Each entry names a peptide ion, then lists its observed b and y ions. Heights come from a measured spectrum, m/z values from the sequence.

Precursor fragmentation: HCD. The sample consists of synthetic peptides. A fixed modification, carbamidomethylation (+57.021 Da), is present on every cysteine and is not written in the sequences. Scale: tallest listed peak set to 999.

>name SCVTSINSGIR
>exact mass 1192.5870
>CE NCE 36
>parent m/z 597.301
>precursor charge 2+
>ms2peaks
picco 175.119: 110 y1
picco 248.070: 619 b2
picco 345.224: 30 y3
picco 347.138: 70 b3
picco 432.257: 60 y4
picco 448.186: 20 b4
picco 546.299: 200 y5
picco 659.383: 150 y6
picco 746.416: 420 y7
picco 847.463: 999 y8
picco 946.532: 589 y9
$$$$

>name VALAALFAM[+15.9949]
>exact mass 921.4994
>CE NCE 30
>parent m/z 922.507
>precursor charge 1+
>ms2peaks
picco 166.053: 320 y1
picco 171.113: 60 b2
picco 237.090: 609 y2
picco 284.197: 220 b3
picco 355.234: 410 b4
picco 384.159: 450 y3
picco 426.271: 999 b5
picco 497.243: 210 y4
picco 539.355: 410 b6
picco 568.280: 100 y5
picco 639.317: 30 y6
picco 686.424: 150 b7
picco 757.461: 30 b8
$$$$

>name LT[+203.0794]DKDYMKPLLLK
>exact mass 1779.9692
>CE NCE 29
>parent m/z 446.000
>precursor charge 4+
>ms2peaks
picco 147.113: 480 y1
picco 187.144: 500 y3²⁺
picco 260.197: 260 y2
picco 292.213: 230 y5²⁺
picco 356.260: 40 y6²⁺
picco 373.281: 70 y3
picco 503.312: 270 y8²⁺
picco 533.245: 559 b3
picco 560.825: 220 y9²⁺
picco 583.418: 999 y5
picco 624.873: 300 y10²⁺
picco 682.386: 649 y11²⁺
picco 711.513: 160 y6
picco 842.553: 130 y7
picco 1120.643: 120 y9
$$$$

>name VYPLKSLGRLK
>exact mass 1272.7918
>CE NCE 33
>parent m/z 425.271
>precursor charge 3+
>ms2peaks
picco 147.113: 220 y1
picco 260.197: 40 y2
picco 263.139: 100 b2
picco 337.221: 40 y6²⁺
picco 401.269: 250 y7²⁺
picco 416.298: 20 y3
picco 457.811: 150 y8²⁺
picco 473.319: 170 y4
picco 506.337: 549 y9²⁺
picco 586.404: 190 y5
picco 587.869: 100 y10²⁺
picco 601.371: 549 b5
picco 673.436: 999 y6
picco 801.531: 639 y7
picco 914.615: 210 y8
$$$$